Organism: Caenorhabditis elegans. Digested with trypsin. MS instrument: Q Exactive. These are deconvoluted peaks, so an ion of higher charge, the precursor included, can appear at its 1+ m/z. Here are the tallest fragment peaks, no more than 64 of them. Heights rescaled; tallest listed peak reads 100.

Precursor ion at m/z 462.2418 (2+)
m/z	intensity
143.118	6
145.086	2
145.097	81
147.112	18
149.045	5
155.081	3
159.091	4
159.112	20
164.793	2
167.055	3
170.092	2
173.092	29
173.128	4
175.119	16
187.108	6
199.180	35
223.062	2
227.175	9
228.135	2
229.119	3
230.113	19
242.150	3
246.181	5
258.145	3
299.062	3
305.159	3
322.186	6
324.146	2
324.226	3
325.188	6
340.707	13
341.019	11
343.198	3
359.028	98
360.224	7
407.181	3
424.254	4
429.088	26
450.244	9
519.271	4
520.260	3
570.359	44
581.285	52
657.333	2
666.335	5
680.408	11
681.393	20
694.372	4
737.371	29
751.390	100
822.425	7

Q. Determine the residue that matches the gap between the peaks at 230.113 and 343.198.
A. The gap equals 113.085 and corresponds to leucine or isoleucine (L/I), which has a residue mass of 113.084.

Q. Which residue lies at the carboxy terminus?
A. R (arginine).

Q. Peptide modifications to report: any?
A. Negative.

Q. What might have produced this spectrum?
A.
- TAGIMQFR | secure

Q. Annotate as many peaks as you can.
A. 175.119 [y1]; 322.186 [y2]; 450.244 [y3]; 581.285 [y4]; 694.372 [y5]; 751.390 [y6]; 822.425 [y7]; 173.092 [b2]; 230.113 [b3]; 343.198 [b4]; 305.159 [y2-NH3]; 155.081 [b2-H2O]; 325.188 [b4-H2O]; 145.097 [a2]; 242.150 [int AGI]; 520.260 [int IMQF]

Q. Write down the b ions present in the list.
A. b2, b3 and b4.

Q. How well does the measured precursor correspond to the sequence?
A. Theoretical m/z = 462.2420, thus error = -0.5 ppm.